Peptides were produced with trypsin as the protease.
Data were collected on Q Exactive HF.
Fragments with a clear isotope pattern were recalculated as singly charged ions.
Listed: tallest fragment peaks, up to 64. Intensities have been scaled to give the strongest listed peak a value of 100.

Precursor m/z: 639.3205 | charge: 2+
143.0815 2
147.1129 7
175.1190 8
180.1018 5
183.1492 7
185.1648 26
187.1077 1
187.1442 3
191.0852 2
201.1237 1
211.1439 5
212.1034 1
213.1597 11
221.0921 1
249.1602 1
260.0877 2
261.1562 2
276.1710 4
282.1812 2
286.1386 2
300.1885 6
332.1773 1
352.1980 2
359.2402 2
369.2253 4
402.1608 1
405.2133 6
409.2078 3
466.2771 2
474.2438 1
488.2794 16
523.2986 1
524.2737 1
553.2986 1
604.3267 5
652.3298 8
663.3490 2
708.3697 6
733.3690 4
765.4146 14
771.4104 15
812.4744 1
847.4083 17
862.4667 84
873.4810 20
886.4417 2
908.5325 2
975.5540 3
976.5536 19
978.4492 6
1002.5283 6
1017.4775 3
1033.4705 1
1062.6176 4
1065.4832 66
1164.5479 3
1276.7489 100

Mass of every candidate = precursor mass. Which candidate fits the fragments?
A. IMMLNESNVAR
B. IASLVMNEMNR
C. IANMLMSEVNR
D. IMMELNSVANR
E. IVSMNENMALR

E, sequence IVSMNENMALR.

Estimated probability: 99%
Labelled peaks: 175.1190 y1, 359.2402 y3, 604.3267 y5, 733.3690 y6, 847.4083 y7, 978.4492 y8, 1065.4832 y9, 1164.5479 y10, 213.1597 b2, 300.1885 b3, 282.1812 b3-18, 185.1648 a2